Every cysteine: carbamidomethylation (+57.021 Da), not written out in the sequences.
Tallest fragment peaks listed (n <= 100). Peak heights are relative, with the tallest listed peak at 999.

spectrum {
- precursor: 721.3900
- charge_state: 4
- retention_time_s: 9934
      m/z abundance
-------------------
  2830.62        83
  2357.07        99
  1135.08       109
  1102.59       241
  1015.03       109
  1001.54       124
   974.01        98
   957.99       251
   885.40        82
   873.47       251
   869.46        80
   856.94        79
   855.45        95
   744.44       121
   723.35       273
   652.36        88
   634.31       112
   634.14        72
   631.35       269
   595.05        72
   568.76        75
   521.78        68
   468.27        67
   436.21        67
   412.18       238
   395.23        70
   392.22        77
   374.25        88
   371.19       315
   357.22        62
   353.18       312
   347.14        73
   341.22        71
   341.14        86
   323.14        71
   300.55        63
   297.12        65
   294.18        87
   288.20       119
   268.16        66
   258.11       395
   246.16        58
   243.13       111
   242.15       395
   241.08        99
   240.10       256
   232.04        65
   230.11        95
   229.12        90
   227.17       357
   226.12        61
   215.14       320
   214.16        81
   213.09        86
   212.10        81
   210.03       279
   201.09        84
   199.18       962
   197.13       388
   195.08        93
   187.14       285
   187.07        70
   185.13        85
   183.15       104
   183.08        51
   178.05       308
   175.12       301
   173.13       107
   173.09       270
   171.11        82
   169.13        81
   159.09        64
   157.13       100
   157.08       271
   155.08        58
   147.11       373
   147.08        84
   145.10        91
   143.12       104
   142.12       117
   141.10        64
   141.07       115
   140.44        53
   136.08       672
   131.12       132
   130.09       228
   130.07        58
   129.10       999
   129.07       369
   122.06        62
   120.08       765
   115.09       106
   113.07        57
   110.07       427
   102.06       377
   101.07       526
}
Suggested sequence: LLEQLQEIGQEKEQLTQELQEARK at M+1
Probability: 85%
Mods: none
Formula: C123H209N35O44
Theoretical neutral mass: 2880.5193 Da
Share of listed intensity explained: 35%
Residues the ladder does not order: E3-I8, G9-L15, Q20-E21, A22-R23
Matched peaks: 101.07 Q immonium | 102.06 E immonium | 129.10 y(1)-H2O | 130.09 y(1)-NH3 | 147.11 y(1) | 199.18 a(2) | 227.17 b(2) | 353.18 LEQ-H2O internal | 357.22 y(3)-NH3 | 371.19 LEQ internal | 374.25 y(3) | 631.35 y(5) | 744.44 y(6) | 855.45 y(7)-H2O | 856.94 y(14)-NH3^2 | 873.47 y(7) | 957.99 y(16)^2 | 1001.54 y(8) | 1102.59 y(9)

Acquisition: Sample species: Homo sapiens. Recorded for this sample: material: peripheral blood mononuclear cells; treatment: untreated control; extract: cytoplasmic proteins; method: LC-MS/MS, Q Exactive. The proteins had been digested by trypsin. The technique used to fragment the peptides was HCD.